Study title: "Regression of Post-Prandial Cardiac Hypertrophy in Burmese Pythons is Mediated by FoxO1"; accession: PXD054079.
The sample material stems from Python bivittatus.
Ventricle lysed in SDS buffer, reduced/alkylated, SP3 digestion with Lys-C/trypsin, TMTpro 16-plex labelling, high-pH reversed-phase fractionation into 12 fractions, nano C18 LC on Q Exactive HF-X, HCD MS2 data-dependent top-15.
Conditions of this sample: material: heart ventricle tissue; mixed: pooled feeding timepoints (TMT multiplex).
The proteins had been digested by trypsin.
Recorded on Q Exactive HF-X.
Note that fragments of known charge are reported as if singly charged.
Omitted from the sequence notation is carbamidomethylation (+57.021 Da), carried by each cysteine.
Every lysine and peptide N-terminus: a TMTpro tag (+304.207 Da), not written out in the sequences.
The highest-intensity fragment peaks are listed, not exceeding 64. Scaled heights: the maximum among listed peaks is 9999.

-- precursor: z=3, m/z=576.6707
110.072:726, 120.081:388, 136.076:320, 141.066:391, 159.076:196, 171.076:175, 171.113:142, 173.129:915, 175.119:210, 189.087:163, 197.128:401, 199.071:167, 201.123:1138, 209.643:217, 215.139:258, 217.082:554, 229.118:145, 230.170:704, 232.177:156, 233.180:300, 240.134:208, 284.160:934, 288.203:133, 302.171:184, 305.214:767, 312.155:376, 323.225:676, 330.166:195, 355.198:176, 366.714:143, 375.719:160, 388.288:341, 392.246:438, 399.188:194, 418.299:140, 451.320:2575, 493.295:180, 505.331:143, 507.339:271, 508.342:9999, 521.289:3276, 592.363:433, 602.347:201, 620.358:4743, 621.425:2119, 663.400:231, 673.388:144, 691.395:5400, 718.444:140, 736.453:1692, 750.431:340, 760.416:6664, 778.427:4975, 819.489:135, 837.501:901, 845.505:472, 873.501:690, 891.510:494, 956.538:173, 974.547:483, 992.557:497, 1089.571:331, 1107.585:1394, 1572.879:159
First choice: SQ(+0.98)VASLTDLGK
Match probability: 99%
Competing matches: none close
PTMs: deamidation on Q2 | Formula: C63[13C]14H132N14[15N]4O25 | Mass error: -3.4 ppm | Matched intensity: 89% | Backbone bonds with an ion: 10 of 10 | Taxon: Python bivittatus | Order not fixed by the main ion series: none
Explained peaks: 141.066 (int(AS-18)), 159.076 (int(AS)), 171.113 (int(VA)), 173.129 (int(SL-28)), 189.087 (int(TD-28)), 197.128 (int(LT-18)), 199.071 (int(TD-18)), 201.123 (int(SL)), 215.139 (int(LT)), 217.082 (int(TD)), 229.118 (int(Q(+0.98)V)), 284.160 (int(SLT-18)), 302.171 (int(SLT)), 305.214 (tag ion), 312.155 (int(LTD-18)), 330.166 (int(LTD)), 392.246 (b1), 451.320 (y1), 493.295 (a2), 508.342 (y2), 521.289 (b2), 592.363 (a3), 602.347 (b3-18), 620.358 (b3), 621.425 (y3), 663.400 (a4), 673.388 (b4-18), 691.395 (b4), 718.444 (y4-18), 736.453 (y4), 750.431 (a5), 760.416 (b5-18), 778.427 (b5), 819.489 (y5-18), 837.501 (y5), 873.501 (b6-18), 891.510 (b6), 974.547 (b7-18), 992.557 (b7), 1089.571 (b8-18), 1107.585 (b8)